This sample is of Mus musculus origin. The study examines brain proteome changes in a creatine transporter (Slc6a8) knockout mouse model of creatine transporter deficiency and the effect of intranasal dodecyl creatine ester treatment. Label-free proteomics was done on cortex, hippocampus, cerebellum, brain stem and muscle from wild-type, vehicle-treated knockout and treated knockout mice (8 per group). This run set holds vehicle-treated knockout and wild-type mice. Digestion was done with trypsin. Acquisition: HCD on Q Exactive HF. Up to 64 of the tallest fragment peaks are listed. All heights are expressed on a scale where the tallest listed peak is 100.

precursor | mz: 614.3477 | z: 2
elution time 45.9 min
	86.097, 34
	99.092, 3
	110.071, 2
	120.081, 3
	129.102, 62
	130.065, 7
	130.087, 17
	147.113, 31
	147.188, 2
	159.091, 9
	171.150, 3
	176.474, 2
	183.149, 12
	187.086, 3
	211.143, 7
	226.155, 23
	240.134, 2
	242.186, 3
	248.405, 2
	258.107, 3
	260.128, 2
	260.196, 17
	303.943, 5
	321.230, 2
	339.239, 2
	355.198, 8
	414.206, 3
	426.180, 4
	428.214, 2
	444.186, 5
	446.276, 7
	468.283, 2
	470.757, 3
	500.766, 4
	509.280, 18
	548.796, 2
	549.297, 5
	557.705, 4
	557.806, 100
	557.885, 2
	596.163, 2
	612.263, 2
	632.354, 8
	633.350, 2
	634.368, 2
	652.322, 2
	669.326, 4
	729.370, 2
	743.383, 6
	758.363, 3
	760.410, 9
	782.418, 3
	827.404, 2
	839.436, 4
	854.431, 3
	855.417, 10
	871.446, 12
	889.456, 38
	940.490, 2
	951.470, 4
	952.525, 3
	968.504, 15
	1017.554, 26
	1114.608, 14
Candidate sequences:
- IPKEQWWLK: 99%
Molecular formula: C61H90N14O13
Theoretical neutral mass: 1226.6812 Da
Error: -0.3 ppm
Cleavages seen: 8 of 8
Measured neutral mass: 1226.681 Da
Residues the ladder does not order: none
Assignments: 147.113 = y1, 260.196 = y2, 446.276 = y3, 632.354 = y4, 760.410 = y5, 889.456 = y6, 1017.554 = y7, 509.280 = y7²⁺, 1114.608 = y8, 557.806 = y8²⁺, 211.143 = b2, 339.239 = b3, 468.283 = b4, 782.418 = b6, 968.504 = b7, 129.102 = y1-H2O, 130.087 = y1-NH3, 242.186 = y2-H2O, 743.383 = y5-NH3, 871.446 = y6-H2O, 500.766 = y7-NH3²⁺, 548.796 = y8-H2O²⁺, 549.297 = y8-NH3²⁺, 321.230 = b3-H2O, 951.470 = b7-NH3, 183.149 = a2, 226.155 = internal PK, 258.107 = internal EQ, 355.198 = internal PKE, 426.180 = internal EQW-H2O, 444.186 = internal EQW, 855.417 = internal PKEQWW, 86.097 = imm L/I, 159.091 = imm W